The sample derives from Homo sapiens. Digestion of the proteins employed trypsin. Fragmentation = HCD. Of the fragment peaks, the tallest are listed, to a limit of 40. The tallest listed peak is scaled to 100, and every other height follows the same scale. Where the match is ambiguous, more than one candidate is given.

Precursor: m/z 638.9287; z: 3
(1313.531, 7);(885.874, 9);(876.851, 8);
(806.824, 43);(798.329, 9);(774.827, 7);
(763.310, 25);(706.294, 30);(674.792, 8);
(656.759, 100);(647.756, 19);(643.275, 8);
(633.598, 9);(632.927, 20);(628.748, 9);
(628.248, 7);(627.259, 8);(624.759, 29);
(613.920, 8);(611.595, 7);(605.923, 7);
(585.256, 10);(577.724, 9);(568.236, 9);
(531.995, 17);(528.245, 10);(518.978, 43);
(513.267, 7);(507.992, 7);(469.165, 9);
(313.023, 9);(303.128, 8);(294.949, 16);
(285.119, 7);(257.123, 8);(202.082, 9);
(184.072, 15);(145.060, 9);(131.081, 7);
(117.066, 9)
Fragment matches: y(12)++ (656.759), y(15)++ (806.824), y(13)++ (706.294), y(12)-CH4SO++ (624.759), y(14)++ (763.310), prec-H2O+++ (632.927), y(12)-H2O++ (647.756), b(3)-H2O+ (184.072), b(7)-H2O+ (585.256), y(4)+ (528.245), y(11)++ M+1 (628.748), b(2)+ (145.060), a(2)+ (117.066), y(10)++ (577.724), y(17)++ (885.874), b(3)+ (202.082), y(5)+ (643.275), b(4)+ (303.128), y(17)-H2O++ (876.851), y(15)-CH4SO++ (774.827), b(4)-H2O+ (285.119), y(11)++ (628.248)
Sequences that fit: {"GSGTSNVGTSGDHDDSFM[Oxidation]K": 0.99}
Molecular formula: C75H115N23O34S | Theoretical neutral mass: 1913.7697 Da | Precursor mass error: -2.9 ppm | Explained intensity: 67% | Bonds covered: 10 of 18 | Neutral mass: 1913.764 Da